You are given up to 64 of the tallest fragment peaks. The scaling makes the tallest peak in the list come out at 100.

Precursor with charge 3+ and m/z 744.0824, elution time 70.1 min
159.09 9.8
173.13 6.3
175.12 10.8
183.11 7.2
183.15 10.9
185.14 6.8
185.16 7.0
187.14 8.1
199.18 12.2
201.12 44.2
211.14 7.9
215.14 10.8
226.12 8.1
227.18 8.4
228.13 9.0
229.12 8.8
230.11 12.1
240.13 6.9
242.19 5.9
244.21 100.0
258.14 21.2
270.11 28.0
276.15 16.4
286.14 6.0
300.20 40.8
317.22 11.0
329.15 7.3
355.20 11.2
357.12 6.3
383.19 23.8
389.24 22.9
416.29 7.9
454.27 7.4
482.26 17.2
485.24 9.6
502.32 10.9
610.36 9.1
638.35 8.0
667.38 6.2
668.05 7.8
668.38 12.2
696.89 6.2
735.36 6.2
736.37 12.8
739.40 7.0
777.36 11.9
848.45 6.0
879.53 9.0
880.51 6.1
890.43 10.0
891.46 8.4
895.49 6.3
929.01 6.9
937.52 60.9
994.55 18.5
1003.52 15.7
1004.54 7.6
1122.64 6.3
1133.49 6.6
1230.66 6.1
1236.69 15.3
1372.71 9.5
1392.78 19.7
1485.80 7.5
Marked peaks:
| m/z | ion |
|---|---|
| 276.15 | y2 |
| 389.24 | y3 |
| 502.32 | y4 |
| 879.53 | y7 |
| 1122.64 | y9 |
| 668.38 | y11++ |
| 1392.78 | y12 |
| 696.89 | y12++ |
| 937.52 | y17++ |
| 668.05 | y18+++ |
| 229.12 | b2 |
| 454.27 | b4 |
| 739.40 | b7 |
| 895.49 | b9 |
| 994.55 | b10 |
| 1236.69 | b12 |
| 258.14 | y2-H2O |
| 929.01 | y17-NH3++ |
| 201.12 | a2 |
| 270.11 | internal PGD |
| 286.14 | internal GDL |
| 383.19 | internal PGDL |
| 482.26 | internal PGDLV |
Candidates:
1) DLKPGDLVGVNKDTYLILEK (confidence 0.99)
Mods: none; Chemical formula: C101H168N24O32; Mass error: -0.1 ppm; Matched intensity: 44%; Backbone bonds with an ion: 13 of 19; From protein: 26S protease regulatory subunit, putative (EHI_053020, C4M3C0); Location: 127-146; Stretches of unproven order: D1-L2, G5-L7, T14-L16, E19-K20

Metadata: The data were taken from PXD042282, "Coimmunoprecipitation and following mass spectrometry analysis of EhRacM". Source species: Entamoeba histolytica HM-1:IMSS. Sample details: strain: HM-1:IMSS; material: trophozoites; genotype: empty vector (pEhEx-HA mock); treatment: DSP crosslinking; medium: BIS medium; extract: anti-HA co-immunoprecipitation eluate. Proteins were cut into peptides with trypsin. Mass spectrometer used: Orbitrap Fusion Lumos.